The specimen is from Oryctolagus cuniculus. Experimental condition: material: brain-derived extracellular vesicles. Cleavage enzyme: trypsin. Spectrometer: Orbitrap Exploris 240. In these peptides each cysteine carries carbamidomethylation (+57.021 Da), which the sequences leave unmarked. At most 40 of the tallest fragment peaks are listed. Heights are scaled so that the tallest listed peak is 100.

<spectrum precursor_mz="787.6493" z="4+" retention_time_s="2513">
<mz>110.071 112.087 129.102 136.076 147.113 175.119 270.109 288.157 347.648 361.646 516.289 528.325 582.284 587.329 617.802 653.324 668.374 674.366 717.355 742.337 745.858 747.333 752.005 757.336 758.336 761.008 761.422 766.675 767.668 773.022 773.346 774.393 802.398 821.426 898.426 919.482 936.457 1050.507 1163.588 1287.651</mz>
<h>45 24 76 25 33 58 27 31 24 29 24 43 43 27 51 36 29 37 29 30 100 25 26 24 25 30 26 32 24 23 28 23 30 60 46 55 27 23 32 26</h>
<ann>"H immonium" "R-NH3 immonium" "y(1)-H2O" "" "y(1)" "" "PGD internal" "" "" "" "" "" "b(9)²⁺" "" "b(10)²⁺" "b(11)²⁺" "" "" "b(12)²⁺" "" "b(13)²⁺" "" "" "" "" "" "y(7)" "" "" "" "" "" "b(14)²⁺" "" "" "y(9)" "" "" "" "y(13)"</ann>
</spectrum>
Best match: RQQHEQLNEAAQGIVTGPGDVSAATSQVQK
Match confidence: 0.90
Next best: none
Mods: none | Calculated mass: 3146.5705 Da | Share of listed intensity explained: 43% | Backbone bonds with an ion: 10 of 29 | Protein match: Actin cross-linking family 7 (MACF1, A0A5F9DUI0) | Residues: 4653-4682 | Protein's organism: Oryctolagus cuniculus